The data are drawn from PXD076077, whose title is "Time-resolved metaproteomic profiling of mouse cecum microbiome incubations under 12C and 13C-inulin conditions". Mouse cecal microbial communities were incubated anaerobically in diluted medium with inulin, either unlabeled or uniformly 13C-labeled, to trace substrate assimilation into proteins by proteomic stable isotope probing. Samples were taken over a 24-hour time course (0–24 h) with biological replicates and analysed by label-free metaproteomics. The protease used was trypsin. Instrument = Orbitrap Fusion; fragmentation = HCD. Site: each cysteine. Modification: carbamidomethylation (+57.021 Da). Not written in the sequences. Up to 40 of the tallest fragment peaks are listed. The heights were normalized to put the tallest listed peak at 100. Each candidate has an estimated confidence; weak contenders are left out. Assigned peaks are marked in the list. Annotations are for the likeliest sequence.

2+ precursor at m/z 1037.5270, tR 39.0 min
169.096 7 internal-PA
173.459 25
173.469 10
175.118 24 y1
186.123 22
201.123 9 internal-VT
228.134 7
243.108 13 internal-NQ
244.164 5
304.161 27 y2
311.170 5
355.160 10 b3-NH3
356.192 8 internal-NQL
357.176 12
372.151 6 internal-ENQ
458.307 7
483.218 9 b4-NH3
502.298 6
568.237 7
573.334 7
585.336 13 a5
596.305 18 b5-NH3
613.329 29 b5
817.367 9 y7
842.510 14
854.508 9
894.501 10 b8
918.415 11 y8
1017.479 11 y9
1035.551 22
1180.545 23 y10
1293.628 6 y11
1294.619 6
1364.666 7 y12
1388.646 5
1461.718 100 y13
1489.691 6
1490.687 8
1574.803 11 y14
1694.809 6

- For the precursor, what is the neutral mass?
  A neutral mass of 2073.039 Da follows from (m/z − 1.00728) × 2.

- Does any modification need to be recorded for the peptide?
  No modification to report.

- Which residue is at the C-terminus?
  R, arginine.

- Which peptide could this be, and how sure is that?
  KENQLPAIYVTPEATDER
Confidence: 99%
Close rivals: none close

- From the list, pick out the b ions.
  b5 and b8.

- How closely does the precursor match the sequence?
  The mass error is +0.8 ppm, as the calculated m/z is 1037.5262.

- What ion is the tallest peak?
  The ion y13 gives the peak at m/z 1461.718; it corresponds to the last 13 residues (PAIYVTPEATDER), charge 1+.